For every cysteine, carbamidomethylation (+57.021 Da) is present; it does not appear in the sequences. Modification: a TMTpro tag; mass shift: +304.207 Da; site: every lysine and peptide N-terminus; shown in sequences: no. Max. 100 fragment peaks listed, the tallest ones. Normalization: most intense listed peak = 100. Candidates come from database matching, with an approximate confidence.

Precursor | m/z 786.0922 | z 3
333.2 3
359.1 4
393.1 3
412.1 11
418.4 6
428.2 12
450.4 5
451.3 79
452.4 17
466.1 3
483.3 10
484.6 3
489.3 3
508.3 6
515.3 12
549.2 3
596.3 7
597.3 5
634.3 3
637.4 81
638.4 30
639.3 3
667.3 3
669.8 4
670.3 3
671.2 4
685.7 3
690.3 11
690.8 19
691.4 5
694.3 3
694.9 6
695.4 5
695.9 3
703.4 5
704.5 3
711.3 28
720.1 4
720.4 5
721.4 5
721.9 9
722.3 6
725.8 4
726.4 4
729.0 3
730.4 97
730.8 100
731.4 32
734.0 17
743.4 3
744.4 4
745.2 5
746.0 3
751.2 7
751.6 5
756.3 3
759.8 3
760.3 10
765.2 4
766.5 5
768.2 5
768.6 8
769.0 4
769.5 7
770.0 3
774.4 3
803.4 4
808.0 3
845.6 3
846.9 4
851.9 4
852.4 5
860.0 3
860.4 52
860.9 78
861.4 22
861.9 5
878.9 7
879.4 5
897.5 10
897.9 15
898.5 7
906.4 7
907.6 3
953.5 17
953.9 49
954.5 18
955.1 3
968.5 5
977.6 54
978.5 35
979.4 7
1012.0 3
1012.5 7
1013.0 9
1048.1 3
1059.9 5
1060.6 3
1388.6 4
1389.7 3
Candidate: LGADMNAPEGQALFWK (very high)
Explained intensity: 46%
Bonds covered: 6 of 15
Taxon: Streptomyces formicae
Order not shown by the fragments: G2-A7, P8-Q11, L13-F14
Peak assignments: b1 (418.4), y1 (451.3), y1 M+1 (452.4), y2 (637.4), y2 M+1 (638.4), y9^2+ (690.8), b11^2+ (694.9), b12^2+ (730.8), y3-H2O (766.5), b14^2+ (860.9), b15^2+ (953.9), b7 (977.6), b7 M+1 (978.5), b11 (1388.6), b11 M+1 (1389.7)

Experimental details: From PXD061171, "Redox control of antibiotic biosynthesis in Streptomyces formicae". The sample was sourced from Streptomyces formicae. Sample conditions: material: whole-cell biomass; medium: SFM agar; time: 5 days growth. Peptides were generated by digestion with trypsin. The fragmentation method was CID, and the measurements were made on Orbitrap Eclipse. Expect fragment mass errors of up to 0.5 m/z.